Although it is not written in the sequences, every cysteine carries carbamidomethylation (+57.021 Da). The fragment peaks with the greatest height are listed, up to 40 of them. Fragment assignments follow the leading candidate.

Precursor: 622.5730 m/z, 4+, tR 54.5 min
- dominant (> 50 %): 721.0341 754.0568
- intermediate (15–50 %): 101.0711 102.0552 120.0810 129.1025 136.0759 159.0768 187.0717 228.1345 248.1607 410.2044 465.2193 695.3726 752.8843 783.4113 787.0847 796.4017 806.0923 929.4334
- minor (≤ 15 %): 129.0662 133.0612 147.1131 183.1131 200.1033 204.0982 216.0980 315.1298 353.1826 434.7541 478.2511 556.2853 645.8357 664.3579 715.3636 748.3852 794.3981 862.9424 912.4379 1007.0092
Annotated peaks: y1 +K 147.1131 | y2 +T 248.1607 | y4 +TE 478.2511 | y6 +SV 664.3579 | y12(2+) 645.8357 | y13(2+) +V 695.3726 | y14(2+) +D 752.8843 | y15(2+) +S 796.4017 | y20(3+) 721.0341 | y21(3+) +V 754.0568 | y22(3+) +V 787.0847 | y23(3+) +G 806.0923 | b2 +AG 129.0662 | b3 +V 228.1345 | b8 783.4113 | b17(2+) 862.9424 | y1-H2O 129.1025 | a2 101.0711 | int. EG-CO 159.0768 | int. EG 187.0717 | immonium E 102.0552
Candidates, best first:
1. AGVVGRQDISDVARNEGVSVTETK, 0.99
Mods: none | Chemical formula: C102H175N33O39 | Matched intensity: 71% | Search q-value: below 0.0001 | Measured neutral mass: 2486.263 Da | Order not fixed by the main ion series: G5-D8, A13-G17, S19-V20, T21-E22

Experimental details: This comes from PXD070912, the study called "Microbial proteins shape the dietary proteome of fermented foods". Sample details: material: tempeh; extract: SDS lysate, S-Trap tryptic peptides. For digestion, trypsin was used. Which instrument and fragmentation? Orbitrap Exploris 480 and HCD.